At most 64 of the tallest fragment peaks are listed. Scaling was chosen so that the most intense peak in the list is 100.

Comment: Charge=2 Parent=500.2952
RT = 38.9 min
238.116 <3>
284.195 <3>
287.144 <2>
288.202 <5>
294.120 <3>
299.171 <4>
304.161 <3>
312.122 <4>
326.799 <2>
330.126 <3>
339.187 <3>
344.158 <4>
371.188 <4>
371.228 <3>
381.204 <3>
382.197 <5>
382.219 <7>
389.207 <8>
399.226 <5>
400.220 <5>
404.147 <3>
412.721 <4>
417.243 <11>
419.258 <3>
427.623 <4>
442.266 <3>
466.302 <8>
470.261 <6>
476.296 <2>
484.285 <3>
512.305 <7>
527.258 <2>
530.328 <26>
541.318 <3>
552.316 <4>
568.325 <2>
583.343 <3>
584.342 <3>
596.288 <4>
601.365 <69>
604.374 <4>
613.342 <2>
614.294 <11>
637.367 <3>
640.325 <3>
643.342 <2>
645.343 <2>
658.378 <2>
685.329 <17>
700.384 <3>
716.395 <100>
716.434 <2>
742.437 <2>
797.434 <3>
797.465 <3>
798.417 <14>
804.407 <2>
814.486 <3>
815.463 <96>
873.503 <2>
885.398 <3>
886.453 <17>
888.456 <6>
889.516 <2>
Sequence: LVDAIAELR 70% / LVADIAELR 20%
The order of two neighbouring residues is in doubt.
Precursor neutral mass: 998.576 Da
What each peak is for the leading candidate: y_2 288.202; y_3 417.243; y_5 601.365; b_4 399.226; b_5 512.305; b_6 583.343; y_3-NH3 400.220; y_5-NH3 584.342; a_4 371.228

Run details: Organism of origin: Caulobacter vibrioides NA1000. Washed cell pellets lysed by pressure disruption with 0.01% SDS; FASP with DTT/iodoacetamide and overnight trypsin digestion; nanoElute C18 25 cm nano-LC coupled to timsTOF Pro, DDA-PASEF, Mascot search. Experimental condition: strain: NA1000; material: whole cells. Enzyme: trypsin. Spectrometer: timsTOF Pro.